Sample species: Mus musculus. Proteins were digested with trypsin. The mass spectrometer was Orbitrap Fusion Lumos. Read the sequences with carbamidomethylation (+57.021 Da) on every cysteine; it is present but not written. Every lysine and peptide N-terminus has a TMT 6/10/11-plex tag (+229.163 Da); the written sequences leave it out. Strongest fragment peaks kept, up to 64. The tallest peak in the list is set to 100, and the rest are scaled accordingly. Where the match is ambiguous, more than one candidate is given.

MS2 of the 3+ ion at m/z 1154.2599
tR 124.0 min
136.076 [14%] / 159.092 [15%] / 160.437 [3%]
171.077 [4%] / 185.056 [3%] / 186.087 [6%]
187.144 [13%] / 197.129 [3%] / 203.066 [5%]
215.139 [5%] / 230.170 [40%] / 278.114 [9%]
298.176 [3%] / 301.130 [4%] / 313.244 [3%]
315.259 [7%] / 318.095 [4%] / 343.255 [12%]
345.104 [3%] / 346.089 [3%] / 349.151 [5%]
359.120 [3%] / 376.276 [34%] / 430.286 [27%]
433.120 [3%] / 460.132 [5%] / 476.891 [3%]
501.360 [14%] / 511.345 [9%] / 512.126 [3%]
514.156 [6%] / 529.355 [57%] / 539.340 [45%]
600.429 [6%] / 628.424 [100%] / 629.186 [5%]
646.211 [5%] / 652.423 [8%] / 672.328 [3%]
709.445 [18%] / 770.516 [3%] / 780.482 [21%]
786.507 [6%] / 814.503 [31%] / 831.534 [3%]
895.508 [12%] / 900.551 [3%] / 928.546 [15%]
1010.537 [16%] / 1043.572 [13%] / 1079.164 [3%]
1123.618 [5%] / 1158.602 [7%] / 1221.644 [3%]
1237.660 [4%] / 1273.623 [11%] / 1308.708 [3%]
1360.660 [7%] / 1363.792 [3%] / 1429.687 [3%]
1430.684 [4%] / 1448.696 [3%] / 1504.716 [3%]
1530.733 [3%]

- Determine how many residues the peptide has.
  Number of residues: 27.

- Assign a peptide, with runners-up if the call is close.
  ISVVWNDDDSSTLTIYNANIDDAGIYK - 99%

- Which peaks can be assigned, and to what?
  y(1) at 376.276, y(2) at 539.340, y(3) at 652.423, y(4) at 709.445, y(5) at 780.482, y(6) at 895.508, y(7) at 1010.537, y(8) at 1123.618, y(9) at 1237.660, y(10) at 1308.708, b(1) at 343.255, b(2) at 430.286, b(3) at 529.355, b(4) at 628.424, b(5) at 814.503, b(6) at 928.546, b(7) at 1043.572, b(8) at 1158.602, b(9) at 1273.623, b(10) at 1360.660, b(3)-H2O at 511.345, b(11)-H2O at 1429.687, b(12)-H2O at 1530.733, a(1) at 315.259, a(3) at 501.360, a(4) at 600.429, a(5) at 786.507, a(6) at 900.551, internal DS-H2O at 185.056, internal NA at 186.087, internal TL-CO at 187.144, internal TL-H2O at 197.129, internal DS at 203.066, internal TL at 215.139, internal YN at 278.114, internal WN at 301.130, internal DDS at 318.095, internal NDD at 345.104, internal DDD at 346.089, internal YNA at 349.151, internal DDAG at 359.120, internal DDDS at 433.120, internal NDDD at 460.132, imm(Y) at 136.076, imm(W) at 159.092, cleaved tag at 230.170, b(11)-H2O iso1 at 1430.684